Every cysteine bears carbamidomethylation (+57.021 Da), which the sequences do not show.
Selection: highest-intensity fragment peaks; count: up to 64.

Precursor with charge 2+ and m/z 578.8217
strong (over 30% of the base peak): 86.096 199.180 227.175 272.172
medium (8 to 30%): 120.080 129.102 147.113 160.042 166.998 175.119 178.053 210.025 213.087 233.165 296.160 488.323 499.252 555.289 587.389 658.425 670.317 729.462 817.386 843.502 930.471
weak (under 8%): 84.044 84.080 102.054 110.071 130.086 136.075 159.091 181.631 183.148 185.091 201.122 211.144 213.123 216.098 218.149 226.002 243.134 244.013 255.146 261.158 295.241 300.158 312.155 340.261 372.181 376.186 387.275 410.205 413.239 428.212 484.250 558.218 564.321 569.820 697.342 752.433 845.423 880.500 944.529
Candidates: {"LLLFDAPDPR": "99%"}
Mods: none; Formula: C54H85N13O15; Calculated mass: 1155.6288 Da; Backbone bonds with an ion: 7 of 9; Source protein: Serine/threonine-protein kinase MRCK gamma (Cdc42bpg, Q80UW5); Protein positions: 977-986; Species: Mus musculus; Measured neutral mass: 1155.629 Da; Stretches of unproven order: P7-D8
Annotated peaks: 175.119: y1 | 272.172: y2 | 484.250: y4 | 555.289: y5 | 670.317: y6 | 817.386: y7 | 930.471: y8 | 227.175: b2 | 340.261: b3 | 255.146: y2-NH3 | 752.433: b7-H2O | 199.180: a2 | 569.820: p-H2O++ | 185.091: internal-PD-CO | 213.087: internal-PD | 233.165: internal-LF-CO | 261.158: internal-LF | 376.186: internal-LFD | 86.096: imm L/I | 120.080: imm F

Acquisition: Organism of origin: Mus musculus. The sample: material: keratinocytes; genotype: Cre-inducible TurboID-MAP3K1 transgenic. Proteolytic enzyme: trypsin. Note that the data were acquired on Orbitrap Eclipse with HCD fragmentation.